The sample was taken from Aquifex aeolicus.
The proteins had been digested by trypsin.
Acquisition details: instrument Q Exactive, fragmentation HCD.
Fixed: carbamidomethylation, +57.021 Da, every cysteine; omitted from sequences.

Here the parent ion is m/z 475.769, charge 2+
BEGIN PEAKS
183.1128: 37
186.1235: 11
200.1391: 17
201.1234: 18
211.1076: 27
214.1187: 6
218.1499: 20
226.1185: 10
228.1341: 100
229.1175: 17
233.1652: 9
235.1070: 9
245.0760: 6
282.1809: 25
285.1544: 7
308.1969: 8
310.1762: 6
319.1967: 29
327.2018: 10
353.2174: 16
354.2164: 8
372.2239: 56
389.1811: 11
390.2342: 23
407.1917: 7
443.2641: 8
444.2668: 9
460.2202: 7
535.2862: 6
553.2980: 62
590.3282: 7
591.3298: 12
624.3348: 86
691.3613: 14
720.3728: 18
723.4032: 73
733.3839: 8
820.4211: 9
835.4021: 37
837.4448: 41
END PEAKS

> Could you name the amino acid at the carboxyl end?
It is lysine (K).

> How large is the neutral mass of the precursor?
Using (m/z − 1.00728) × 2, the mass is 949.523 Da.

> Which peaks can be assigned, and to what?
218.1499 (y2) | 319.1967 (y3) | 390.2342 (y4) | 553.2980 (y5) | 624.3348 (y6) | 723.4032 (y7) | 837.4448 (y8) | 228.1341 (b2) | 327.2018 (b3) | 733.3839 (b7) | 201.1234 (y2-NH3) | 372.2239 (y4-H2O) | 535.2862 (y5-H2O) | 820.4211 (y8-NH3) | 211.1076 (b2-NH3) | 310.1762 (b3-NH3) | 200.1391 (a2) | 186.1235 (internal NV-CO) | 214.1187 (internal NV) | 235.1070 (internal AY) | 285.1544 (internal NVA) | 407.1917 (internal AYAT)

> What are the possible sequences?
LNVAYATAK
ID confidence: very strong

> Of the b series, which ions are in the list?
b2, b3 and b7.

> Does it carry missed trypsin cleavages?
No.

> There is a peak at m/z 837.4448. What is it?
The peak at m/z 837.4448 belongs to y8, i.e. the last 8 residues (NVAYATAK), charge 1+.

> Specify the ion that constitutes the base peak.
The peak at m/z 228.1341 is b2: the first 2 residues (LN), charge 1+.